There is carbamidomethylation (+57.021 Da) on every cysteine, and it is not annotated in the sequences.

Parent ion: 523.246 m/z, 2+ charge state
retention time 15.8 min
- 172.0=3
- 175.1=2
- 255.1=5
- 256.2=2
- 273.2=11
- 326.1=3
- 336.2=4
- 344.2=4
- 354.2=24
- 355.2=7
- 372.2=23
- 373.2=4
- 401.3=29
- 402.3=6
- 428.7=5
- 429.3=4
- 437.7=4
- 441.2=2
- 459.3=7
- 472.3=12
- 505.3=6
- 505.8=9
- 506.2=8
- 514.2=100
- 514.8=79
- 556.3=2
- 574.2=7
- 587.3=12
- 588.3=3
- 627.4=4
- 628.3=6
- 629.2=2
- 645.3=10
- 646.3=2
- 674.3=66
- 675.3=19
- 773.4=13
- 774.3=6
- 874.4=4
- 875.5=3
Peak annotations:
y(1)	175.1
y(3)	401.3
y(4)	472.3
y(5)	587.3
y(6)	674.3
y(7)	773.4
y(8)	874.4
b(2)	172.0
b(3)	273.2
b(4)	372.2
b(5)	459.3
b(6)	574.2
b(7)	645.3
b(3)-H2O	255.1
b(4)-H2O	354.2
b(5)-H2O	441.2
b(6)-H2O	556.3
b(7)-H2O	627.4
b(7)-NH3	628.3
a(4)	344.2
parent-H2O^2	514.2
b(4) iso1	373.2
y(3) iso1	402.3
y(5) iso1	588.3
b(7)-NH3 iso1	629.2
b(7) iso1	646.3
y(6) iso1	675.3
y(7) iso1	774.3
y(8) iso1	875.5
Best hit: GNTVSDAPER
Confidence in the match: 99%
Modifications: none; Explained intensity: 75%; Bonds covered: 7 of 9; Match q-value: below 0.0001; Protein: Magnesium transporter (AB1Y20_021554, A0AB34JMI6); Taxon: Prymnesium parvum; Observed mass: 1044.477 Da

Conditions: Species of origin: Prymnesium parvum. Sample details: strain: 12B1; material: lyophilized cell pellet; extract: tryptic peptides (urea/SDS lysate). Cleavage enzyme: trypsin. Peptides were fragmented with CID and the spectra were recorded on Orbitrap Fusion. Fragment masses are of low resolution, good to about 0.5 m/z.